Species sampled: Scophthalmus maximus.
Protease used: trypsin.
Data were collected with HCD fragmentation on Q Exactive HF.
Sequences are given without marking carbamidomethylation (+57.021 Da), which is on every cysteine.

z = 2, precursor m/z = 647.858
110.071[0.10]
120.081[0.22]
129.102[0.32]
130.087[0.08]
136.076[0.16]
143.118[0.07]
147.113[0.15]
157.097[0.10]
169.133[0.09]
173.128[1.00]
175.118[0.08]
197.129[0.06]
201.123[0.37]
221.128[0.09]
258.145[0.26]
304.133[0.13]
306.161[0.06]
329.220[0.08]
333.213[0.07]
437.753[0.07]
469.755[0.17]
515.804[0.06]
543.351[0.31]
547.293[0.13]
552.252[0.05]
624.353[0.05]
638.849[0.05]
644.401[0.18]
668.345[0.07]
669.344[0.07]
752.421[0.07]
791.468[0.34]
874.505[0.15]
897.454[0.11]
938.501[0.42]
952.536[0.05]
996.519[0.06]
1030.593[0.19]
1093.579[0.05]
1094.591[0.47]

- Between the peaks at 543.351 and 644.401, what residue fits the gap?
  Here the gap is 101.050, a match for threonine (T) with its residue mass of 101.048.

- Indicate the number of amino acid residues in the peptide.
  Its length is 12 residues.

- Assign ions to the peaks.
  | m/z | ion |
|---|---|
| 120.081 | F immonium |
| 129.102 | y1-H2O |
| 130.087 | y1-NH3 |
| 147.113 | y1 |
| 157.097 | internal VG |
| 173.128 | a2 |
| 201.123 | b2 |
| 258.145 | b3 |
| 304.133 | internal GVM[+15.9949] |
| 333.213 | y3 |
| 437.753 | y8-CH4SO++ |
| 469.755 | y8++ |
| 543.351 | y5 |
| 638.849 | parent-H2O++ |
| 644.401 | y6 |
| 791.468 | y7 |
| 874.505 | y8-CH4SO |
| 938.501 | y8 |
| 1030.593 | y10-CH4SO |
| 1094.591 | y10 |

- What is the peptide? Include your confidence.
  TVGVM[+15.9949]FTPLSVK [99%]

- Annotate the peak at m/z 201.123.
  For m/z 201.123, the assignment is b2: the first 2 residues (TV), charge 1+.

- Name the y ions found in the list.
  y1, y3, y5, y6, y7, y8 and y10.

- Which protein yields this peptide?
  Eukaryotic translation initiation factor 3 subunit F (EIF3F, A0A2U9BHX0), residues 143 to 154.